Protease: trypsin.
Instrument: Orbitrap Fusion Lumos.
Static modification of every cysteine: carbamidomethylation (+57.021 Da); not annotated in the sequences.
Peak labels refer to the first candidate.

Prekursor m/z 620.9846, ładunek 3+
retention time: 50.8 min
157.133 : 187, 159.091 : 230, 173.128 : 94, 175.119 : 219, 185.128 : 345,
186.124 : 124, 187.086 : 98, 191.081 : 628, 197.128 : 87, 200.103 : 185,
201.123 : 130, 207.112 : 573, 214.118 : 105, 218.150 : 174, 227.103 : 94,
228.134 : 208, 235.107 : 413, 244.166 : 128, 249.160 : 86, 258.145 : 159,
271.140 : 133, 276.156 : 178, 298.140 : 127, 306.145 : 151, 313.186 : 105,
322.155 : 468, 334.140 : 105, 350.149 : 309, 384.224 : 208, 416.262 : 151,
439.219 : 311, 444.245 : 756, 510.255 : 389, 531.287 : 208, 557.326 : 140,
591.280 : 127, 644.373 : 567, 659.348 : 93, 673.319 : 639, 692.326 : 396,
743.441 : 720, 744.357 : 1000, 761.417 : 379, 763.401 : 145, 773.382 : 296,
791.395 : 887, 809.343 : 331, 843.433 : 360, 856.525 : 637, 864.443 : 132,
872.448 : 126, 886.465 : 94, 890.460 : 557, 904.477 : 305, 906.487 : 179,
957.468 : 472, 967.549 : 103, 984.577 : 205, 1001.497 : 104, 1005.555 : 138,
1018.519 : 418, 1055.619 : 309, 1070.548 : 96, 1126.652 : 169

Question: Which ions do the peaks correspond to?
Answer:
y(2) 276.156
y(3) 439.219
y(4) 510.255
y(5) 673.319
y(6) 744.357
y(7) 843.433
y(8) 957.468
y(9) 1070.548
b(5) 591.280
b(6) 692.326
b(7) 791.395
b(8) 904.477
b(9) 1018.519
y(2)-H2O 258.145
b(7)-H2O 773.382
b(8)-H2O 886.465
b(9)-NH3 1001.497
a(7) 763.401
int AYA 306.145

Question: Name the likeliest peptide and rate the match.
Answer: KFDEATVLNVAYAYEK
P(correct): 99%
Likely also present: YWEGFLPEAK (2+, m/z 620.31): y(2) 218.150, b(2) 350.149, y(4) 444.245, y(5) 557.326, y(7) 761.417, y(8) 890.460